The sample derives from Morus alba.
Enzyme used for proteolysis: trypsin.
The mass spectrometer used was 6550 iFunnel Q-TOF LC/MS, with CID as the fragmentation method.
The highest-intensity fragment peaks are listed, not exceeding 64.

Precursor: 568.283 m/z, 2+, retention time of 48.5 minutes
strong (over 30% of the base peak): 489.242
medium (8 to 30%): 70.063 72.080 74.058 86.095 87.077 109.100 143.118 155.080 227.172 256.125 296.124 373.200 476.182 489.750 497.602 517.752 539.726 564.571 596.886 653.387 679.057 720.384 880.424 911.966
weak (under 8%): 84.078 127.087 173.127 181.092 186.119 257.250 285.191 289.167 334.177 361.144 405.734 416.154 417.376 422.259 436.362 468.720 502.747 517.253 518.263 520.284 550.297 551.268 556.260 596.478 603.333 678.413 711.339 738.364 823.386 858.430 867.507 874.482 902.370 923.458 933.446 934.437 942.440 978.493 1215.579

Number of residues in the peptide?
Residue count: 11.

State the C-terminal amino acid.
K = lysine.

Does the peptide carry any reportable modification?
Negative.

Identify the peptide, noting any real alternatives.
TGPGCSIELMK (highly likely)

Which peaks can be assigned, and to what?
70.063 is Imm-P, 86.095 is Imm-L/I, 256.125 is b3+, 416.154 is b5+, 489.242 is y9++, 517.752 is y10++, 520.284 is y4+, 720.384 is y6+, 880.424 is y8+

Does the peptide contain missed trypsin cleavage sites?
None present.

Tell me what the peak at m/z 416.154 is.
What appears at m/z 416.154 is b5+, namely the first 5 residues (TGPGC), charge 1+.